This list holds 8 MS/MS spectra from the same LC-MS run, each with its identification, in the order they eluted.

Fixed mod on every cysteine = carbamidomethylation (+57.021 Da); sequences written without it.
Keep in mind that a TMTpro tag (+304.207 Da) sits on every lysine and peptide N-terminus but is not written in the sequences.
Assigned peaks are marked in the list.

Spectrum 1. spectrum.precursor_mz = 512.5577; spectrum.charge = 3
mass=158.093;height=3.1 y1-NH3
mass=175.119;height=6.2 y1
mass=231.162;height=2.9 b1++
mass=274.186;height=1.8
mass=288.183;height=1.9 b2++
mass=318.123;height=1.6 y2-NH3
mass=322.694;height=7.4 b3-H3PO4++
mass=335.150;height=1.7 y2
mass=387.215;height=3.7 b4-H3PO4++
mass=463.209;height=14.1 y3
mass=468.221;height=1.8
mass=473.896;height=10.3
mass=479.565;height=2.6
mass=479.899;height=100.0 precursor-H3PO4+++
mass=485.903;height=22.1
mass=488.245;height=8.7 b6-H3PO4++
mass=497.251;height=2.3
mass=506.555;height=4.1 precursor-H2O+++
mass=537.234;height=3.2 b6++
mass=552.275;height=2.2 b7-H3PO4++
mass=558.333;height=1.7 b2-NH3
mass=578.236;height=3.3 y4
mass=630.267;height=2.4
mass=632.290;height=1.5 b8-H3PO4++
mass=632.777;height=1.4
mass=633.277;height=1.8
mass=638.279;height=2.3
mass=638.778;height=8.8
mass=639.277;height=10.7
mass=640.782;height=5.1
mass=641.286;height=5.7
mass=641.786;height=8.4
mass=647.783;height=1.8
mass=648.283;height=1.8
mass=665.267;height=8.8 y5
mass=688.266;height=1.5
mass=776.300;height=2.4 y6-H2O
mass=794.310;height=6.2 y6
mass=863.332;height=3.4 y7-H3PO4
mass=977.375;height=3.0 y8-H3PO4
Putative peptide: RNS[Phospho]ESDQCR
ID confidence: almost certain
Could also be: none
Organism: Homo sapiens

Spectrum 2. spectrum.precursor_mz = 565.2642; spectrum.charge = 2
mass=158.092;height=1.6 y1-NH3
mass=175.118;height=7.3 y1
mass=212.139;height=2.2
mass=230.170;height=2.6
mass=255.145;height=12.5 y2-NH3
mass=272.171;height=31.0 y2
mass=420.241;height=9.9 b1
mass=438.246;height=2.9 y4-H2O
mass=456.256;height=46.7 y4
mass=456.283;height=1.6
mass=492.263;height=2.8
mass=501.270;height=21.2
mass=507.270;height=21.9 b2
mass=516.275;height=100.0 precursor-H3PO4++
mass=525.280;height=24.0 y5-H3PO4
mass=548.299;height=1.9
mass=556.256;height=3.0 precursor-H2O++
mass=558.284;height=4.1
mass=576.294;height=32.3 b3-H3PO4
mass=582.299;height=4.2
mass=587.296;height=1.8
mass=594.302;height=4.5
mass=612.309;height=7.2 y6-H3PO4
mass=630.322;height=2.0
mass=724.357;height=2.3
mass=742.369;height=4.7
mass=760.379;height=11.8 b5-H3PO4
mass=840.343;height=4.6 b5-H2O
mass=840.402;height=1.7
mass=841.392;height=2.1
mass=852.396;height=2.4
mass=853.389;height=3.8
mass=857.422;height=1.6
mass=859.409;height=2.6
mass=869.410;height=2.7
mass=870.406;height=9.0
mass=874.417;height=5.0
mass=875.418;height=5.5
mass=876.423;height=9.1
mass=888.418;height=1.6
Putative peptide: DSS[Phospho]PSPR
ID confidence: highly likely
Could also be: DSSPS[Phospho]PR (less likely)
Too few site-determining ions to place the modification firmly.
Organism: Homo sapiens

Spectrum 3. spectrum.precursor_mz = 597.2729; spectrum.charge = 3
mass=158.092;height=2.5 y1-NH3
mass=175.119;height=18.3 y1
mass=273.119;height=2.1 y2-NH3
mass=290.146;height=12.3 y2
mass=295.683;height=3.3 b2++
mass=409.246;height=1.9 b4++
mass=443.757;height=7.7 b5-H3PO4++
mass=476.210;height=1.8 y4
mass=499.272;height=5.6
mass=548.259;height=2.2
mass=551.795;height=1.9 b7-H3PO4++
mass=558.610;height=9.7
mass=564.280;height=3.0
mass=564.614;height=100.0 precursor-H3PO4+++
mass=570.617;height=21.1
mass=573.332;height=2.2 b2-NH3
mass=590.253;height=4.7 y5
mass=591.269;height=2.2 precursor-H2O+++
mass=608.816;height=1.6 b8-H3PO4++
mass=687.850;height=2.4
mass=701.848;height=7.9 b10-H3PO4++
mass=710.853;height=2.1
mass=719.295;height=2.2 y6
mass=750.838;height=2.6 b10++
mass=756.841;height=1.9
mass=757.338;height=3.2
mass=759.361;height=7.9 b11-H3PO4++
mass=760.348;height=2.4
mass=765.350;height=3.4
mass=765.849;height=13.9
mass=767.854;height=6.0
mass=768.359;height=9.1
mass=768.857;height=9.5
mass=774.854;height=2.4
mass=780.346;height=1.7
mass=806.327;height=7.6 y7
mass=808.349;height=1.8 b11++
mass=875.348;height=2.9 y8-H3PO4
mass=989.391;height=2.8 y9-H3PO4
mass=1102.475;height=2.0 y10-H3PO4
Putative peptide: ERLNS[Phospho]SENGEDR
ID confidence: almost certain
Could also be: none
Organism: Homo sapiens

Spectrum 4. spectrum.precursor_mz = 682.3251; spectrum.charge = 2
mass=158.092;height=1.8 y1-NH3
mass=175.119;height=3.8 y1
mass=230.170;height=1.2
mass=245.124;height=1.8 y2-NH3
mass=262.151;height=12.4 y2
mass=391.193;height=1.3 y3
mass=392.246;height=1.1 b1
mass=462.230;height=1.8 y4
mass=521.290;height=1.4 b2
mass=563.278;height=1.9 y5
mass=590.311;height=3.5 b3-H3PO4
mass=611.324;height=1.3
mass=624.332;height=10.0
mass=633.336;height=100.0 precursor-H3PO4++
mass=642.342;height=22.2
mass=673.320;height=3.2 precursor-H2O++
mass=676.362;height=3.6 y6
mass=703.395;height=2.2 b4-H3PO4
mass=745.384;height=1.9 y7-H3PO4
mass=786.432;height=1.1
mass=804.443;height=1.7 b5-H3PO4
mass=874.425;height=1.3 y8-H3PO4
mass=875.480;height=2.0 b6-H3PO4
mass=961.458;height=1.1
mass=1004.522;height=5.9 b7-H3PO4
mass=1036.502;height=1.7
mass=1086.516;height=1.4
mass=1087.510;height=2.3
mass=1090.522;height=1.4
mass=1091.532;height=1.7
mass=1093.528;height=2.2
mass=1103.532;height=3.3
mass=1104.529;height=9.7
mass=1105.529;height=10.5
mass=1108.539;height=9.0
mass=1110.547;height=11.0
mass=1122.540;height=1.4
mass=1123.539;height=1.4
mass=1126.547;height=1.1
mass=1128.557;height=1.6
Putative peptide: SES[Phospho]LTAESR
ID confidence: almost certain
Could also be: none
Organism: Homo sapiens

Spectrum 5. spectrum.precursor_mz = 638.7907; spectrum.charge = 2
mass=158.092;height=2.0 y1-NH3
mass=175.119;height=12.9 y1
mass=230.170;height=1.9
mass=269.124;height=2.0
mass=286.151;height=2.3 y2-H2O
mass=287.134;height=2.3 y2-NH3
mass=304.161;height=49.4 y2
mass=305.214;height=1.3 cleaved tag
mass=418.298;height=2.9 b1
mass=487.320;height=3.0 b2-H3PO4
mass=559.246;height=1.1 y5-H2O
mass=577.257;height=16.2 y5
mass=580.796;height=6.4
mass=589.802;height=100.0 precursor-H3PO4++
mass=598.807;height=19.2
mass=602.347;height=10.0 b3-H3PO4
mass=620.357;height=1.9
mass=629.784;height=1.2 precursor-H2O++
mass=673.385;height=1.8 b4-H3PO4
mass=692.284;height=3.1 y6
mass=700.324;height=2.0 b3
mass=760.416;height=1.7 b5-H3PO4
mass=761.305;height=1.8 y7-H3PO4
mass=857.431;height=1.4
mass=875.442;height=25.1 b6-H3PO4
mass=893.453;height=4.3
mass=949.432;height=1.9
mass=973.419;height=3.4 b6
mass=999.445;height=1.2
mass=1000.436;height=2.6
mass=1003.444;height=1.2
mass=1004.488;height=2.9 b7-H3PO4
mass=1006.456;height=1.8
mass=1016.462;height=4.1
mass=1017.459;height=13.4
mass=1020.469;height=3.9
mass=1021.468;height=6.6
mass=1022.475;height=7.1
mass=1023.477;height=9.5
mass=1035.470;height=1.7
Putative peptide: LS[Phospho]DASDER
ID confidence: almost certain
Could also be: none
Organism: Homo sapiens

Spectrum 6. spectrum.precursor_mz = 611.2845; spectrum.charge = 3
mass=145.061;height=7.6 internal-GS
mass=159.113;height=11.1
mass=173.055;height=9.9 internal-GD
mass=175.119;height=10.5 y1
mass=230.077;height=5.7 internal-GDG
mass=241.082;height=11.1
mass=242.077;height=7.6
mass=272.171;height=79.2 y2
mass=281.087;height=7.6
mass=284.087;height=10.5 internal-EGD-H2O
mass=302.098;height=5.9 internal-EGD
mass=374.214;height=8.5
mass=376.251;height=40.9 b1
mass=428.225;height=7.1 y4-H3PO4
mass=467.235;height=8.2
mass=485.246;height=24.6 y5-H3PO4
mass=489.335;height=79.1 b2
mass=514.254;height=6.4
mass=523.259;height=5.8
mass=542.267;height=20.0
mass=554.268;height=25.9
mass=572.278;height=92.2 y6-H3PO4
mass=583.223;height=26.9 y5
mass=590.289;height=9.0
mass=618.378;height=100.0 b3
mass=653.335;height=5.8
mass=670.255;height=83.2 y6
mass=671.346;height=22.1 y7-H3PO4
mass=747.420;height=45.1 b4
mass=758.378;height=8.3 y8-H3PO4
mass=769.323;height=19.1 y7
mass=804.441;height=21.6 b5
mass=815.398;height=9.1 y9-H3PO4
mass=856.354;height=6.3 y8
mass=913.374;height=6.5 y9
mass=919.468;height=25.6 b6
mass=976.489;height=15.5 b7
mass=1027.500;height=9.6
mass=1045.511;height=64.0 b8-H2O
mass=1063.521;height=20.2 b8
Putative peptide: ALEEGDGSVSGSS[Phospho]PR
ID confidence: highly likely
Could also be: ALEEGDGSVSGS[Phospho]SPR (less likely)
Too few site-determining ions to place the modification firmly.
Organism: Homo sapiens

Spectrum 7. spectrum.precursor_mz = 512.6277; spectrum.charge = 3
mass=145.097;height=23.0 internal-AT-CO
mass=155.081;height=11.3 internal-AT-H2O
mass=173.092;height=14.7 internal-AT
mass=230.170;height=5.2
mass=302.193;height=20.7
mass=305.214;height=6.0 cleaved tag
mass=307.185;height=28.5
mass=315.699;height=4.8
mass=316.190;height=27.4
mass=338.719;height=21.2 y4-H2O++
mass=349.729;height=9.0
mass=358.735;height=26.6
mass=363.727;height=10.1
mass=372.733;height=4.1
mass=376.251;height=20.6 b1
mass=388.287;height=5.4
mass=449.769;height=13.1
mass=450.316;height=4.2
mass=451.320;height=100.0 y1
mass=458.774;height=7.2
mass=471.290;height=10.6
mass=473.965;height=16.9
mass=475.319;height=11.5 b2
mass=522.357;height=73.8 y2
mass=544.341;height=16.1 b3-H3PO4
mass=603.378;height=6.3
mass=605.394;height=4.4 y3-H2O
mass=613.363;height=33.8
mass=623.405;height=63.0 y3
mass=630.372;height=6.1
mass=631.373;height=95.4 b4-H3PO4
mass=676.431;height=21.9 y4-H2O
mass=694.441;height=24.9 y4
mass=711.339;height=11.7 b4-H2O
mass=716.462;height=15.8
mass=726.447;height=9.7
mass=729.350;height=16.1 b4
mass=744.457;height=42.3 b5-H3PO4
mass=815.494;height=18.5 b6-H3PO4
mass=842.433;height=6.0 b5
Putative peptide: AVS[Phospho]SLATAK
ID confidence: highly likely
Could also be: AVSS[Phospho]LATAK (less likely)
Too few site-determining ions to place the modification firmly.
Organism: Homo sapiens

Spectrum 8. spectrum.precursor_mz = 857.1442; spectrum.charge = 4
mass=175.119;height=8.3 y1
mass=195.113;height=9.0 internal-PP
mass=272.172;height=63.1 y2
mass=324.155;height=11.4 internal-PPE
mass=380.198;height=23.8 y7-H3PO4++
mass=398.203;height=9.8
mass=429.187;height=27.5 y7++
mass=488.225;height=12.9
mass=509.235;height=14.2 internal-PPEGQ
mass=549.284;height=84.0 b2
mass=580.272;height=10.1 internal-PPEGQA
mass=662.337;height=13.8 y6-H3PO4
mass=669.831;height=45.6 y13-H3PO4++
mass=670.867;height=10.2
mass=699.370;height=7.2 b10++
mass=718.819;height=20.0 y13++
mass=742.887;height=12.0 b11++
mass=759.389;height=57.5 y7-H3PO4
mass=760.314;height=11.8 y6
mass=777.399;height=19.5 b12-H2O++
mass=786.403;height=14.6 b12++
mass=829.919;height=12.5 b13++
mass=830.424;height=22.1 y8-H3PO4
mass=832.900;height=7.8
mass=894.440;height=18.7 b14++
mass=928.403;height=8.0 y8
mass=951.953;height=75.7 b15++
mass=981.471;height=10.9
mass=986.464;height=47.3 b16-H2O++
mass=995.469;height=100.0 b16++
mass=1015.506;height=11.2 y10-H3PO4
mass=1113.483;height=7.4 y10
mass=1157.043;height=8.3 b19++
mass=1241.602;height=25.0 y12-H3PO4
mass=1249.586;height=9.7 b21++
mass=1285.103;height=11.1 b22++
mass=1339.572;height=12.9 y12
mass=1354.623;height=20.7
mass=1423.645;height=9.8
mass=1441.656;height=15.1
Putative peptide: EDPQARPLEGSSSEDSPPEGQAPPSHS[Phospho]PR
ID confidence: highly likely
Could also be: EDPQARPLEGSSSEDSPPEGQAPPS[Phospho]HSPR (less likely)
Too few site-determining ions to place the modification firmly.
Organism: Homo sapiens

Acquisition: Sample organism: Homo sapiens. SDS lysis, reduction/alkylation, methanol/chloroform precipitation, Lys-C/trypsin digestion, Fe-NTA phosphopeptide enrichment, TMTpro 18plex labelling, high-pH reversed-phase fractionation into 24 fractions, LC-MS/MS on Orbitrap Ascend. Experimental condition: run type: fraction series; extract: Fe-NTA phosphopeptide enrichment; fraction: 17. Proteolysis was carried out with trypsin. Spectra from Orbitrap Ascend, fragmentation method HCD.